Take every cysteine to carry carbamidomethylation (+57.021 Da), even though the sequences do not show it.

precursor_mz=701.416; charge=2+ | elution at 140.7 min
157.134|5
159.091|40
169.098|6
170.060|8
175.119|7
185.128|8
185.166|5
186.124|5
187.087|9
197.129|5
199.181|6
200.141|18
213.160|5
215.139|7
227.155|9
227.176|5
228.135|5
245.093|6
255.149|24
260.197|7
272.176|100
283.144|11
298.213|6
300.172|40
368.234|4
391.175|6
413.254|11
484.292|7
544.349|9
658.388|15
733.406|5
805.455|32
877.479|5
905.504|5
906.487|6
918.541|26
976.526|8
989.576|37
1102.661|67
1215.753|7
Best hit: WILALFNGQVLK
How sure: 0.99
Theoretical neutral mass: 1400.8180 Da; Backbone bonds with an ion: 8 of 11; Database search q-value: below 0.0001; Protein match: Glycine--tRNA ligase beta subunit (glyS, O67898); Species: Aquifex aeolicus
Marked peaks: {"LA-CO internal": 157.13, "W immonium": 159.09, "LA internal": 185.13, "VL-CO internal": 185.17, "IL-CO internal": 199.18, "QV-CO internal": 200.14, "VL internal": 213.16, "IL internal": 227.18, "QV internal": 228.14, "y2": 260.20, "a2": 272.18, "ILA internal": 298.21, "b2": 300.17, "b3": 413.25, "b4": 484.29, "y5": 544.35, "y6": 658.39, "y7": 805.46, "y8": 918.54, "y9": 989.58, "y10": 1102.66, "y11": 1215.75}

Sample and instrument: The sample was obtained from Aquifex aeolicus. Sample conditions: strain: VF5; material: cells; medium: SME mineral medium with thiosulfate under H2/CO2; time: late exponential phase; extract: total protein extract (5% SDS), S-Trap digestion. The digestion used trypsin. Precursors were fragmented using HCD; instrument: Q Exactive.